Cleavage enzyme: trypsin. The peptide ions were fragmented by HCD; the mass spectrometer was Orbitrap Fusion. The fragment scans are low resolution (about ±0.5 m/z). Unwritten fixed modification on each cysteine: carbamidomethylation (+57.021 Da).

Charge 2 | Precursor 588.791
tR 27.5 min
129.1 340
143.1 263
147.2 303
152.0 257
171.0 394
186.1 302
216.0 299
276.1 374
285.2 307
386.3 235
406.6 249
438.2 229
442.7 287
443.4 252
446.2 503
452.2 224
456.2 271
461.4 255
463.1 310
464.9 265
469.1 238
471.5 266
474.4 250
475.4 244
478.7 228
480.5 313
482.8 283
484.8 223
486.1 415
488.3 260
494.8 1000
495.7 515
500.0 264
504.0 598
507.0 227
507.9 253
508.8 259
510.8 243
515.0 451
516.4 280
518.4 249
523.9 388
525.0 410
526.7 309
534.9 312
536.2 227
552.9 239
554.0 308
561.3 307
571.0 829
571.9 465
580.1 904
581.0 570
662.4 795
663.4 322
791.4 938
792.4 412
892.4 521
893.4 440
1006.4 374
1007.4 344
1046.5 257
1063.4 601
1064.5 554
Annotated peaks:
- 147.2: y1 +K
- 276.1: y2 +E
- 446.2: y4 +AV
- 561.3: y5 +D
- 662.4: y6 +T
- 791.4: y7 +E
- 892.4: y8 +T
- 1006.4: y9 +N
- 1063.4: y10 +G
- 171.0: b2 +LG
- 285.2: b3 +N
- 386.3: b4 +T
- 129.1: y1-H2O
- 1046.5: y10-NH3
- 143.1: a2
- 663.4: y6 M+1
- 792.4: y7 M+1
Putative peptide: LGNTETDAVEK, probability 99%
Modified residues: none | Calculated monoisotopic mass: 1175.5670 Da | Residues whose order the peaks leave open: A8-V9